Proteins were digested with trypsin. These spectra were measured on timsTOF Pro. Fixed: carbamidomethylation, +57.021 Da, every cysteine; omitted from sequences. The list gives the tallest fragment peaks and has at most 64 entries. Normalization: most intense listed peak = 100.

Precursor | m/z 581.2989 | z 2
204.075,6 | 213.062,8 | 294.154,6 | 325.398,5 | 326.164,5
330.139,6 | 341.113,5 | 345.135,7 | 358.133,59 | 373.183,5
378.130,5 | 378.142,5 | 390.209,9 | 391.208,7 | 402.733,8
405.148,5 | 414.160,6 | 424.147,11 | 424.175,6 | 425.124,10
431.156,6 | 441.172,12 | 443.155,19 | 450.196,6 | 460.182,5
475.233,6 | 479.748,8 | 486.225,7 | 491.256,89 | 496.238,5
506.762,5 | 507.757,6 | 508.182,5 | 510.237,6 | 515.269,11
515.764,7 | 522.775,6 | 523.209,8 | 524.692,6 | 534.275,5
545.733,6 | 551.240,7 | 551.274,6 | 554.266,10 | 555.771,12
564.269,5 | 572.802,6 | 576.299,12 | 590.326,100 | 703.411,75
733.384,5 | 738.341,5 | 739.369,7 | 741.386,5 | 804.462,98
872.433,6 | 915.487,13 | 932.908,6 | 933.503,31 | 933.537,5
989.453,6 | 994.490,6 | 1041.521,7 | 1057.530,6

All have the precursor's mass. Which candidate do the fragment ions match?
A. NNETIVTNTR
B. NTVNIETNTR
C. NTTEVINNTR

NNETIVTNTR, choice A. Matched b and y fragment ions: 8 for A, 3 for B and 1 for C.

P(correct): 0.99
Identified fragments: a_3 at 330.139, b_3-NH3 at 341.113, b_3 at 358.133, y_3-NH3 at 373.183, y_3 at 390.209, y_7++ at 402.733, b_4-H2O at 441.172, y_4 at 491.256, y_9-H2O++ at 515.269, y_9-NH3++ at 515.764, y_5 at 590.326, y_6 at 703.411, y_7 at 804.462, y_8-H2O at 915.487, y_8 at 933.503